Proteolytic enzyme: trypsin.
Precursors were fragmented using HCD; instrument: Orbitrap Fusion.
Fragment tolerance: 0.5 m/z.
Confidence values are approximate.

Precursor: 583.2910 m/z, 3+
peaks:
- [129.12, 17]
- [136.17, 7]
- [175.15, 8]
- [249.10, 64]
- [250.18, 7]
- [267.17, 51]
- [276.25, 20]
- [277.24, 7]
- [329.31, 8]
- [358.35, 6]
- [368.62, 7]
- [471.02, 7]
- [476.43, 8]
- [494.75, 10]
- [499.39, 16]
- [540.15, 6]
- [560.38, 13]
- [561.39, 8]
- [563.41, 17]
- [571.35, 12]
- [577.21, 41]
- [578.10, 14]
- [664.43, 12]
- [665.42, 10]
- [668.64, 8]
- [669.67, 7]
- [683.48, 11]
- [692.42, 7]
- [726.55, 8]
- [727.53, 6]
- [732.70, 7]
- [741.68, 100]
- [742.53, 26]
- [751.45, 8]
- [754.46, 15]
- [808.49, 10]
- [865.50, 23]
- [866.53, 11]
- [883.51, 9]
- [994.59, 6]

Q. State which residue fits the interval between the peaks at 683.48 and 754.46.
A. The distance between the peaks is 70.98, which fits the residue mass of alanine (A), 71.04.

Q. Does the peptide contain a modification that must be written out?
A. No, there is none to report.

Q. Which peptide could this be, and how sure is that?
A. SRPGTPSAEGGSTSSTLR
Assignment confidence: 0.99

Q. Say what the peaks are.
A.
- y1+ +R, 175.15
- y4+ +STL, 476.43
- y5+ +S, 563.41
- y6+ +T, 664.43
- y7+ +S, 751.45
- y8+ +G, 808.49
- y9+ +G, 865.50
- y10+ +E, 994.59
- b7+, 683.48
- b8+ +A, 754.46
- b9+ +E, 883.51
- b10++ +G, 471.02
- a8+, 726.55
- b5+ or b11++, 499.39
- y9+ isotope, 866.53

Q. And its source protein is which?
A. General transcription factor IIF subunit 1 (GTF2F1, P35269), residues 385 to 402.